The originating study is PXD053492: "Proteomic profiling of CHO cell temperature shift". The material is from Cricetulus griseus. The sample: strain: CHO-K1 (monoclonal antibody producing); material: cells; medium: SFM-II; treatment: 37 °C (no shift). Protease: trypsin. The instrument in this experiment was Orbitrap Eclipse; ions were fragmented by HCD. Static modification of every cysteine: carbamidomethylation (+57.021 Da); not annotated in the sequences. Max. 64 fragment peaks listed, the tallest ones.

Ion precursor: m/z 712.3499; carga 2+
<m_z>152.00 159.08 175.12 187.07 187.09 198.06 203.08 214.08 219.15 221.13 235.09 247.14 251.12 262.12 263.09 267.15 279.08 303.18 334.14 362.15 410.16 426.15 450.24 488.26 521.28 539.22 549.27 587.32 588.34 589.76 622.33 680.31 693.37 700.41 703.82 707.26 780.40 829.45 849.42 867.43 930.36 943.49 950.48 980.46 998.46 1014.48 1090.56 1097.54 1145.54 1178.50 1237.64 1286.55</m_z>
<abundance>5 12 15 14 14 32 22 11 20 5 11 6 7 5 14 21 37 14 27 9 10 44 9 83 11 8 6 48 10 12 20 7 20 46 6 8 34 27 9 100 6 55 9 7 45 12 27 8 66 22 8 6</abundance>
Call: GEFFNELVGQQR
Match confidence: very strong, 99%
Could also be: none
Calculated monoisotopic mass: 1422.6892 Da | Precursor error: -2.8 ppm | Matched intensity: 35% | Backbone bonds with an ion: 9 of 11 | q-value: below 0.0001 | Organism: Cricetulus griseus | Measured neutral mass: 1422.685 Da | Stretches of unproven order: G1-E2, G9-Q10
Peak identities:
| m/z | ion |
|---|---|
| 159.08 | a2 |
| 175.12 | y1 |
| 187.07 | b2 |
| 303.18 | y2 |
| 334.14 | b3 |
| 488.26 | y4 |
| 587.32 | y5 |
| 700.41 | y6 |
| 707.26 | b6-NH3 |
| 829.45 | y7 |
| 943.49 | y8 |
| 1090.56 | y9 |
| 1237.64 | y10 |
Looks chimeric with: M(ox)MFMSSATAFQR, charge 2, m/z 712.31; its peaks: b2 279.08, b3 426.15, y3 450.24, y4 521.28, y5 622.33, y6 693.37, y7 780.40, y8 867.43, y10 1145.54